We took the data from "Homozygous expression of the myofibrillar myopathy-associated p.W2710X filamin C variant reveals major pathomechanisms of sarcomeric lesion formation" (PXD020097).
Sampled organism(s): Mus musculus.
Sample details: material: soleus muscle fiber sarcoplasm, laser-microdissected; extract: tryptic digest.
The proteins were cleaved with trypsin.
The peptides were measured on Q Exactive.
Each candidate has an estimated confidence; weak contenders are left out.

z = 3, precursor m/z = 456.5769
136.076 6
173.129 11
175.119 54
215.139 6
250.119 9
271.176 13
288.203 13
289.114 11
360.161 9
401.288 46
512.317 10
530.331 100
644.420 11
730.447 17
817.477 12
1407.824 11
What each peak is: {"175.12": "y1", "288.20": "y2", "401.29": "y3", "530.33": "y4", "730.45": "y6", "817.48": "y7", "289.11": "b3", "271.18": "y2-NH3", "512.32": "y4-H2O", "136.08": "Y immonium"}
Top candidate: SSNYVSSLEILR - confident, 99%
Theoretical neutral mass: 1366.7092 Da | Backbone bonds with an ion: 7 of 11 | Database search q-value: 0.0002 | Measured neutral mass: 1366.709 Da | Stretches of unproven order: S1-N3, Y4-V5, S7-L8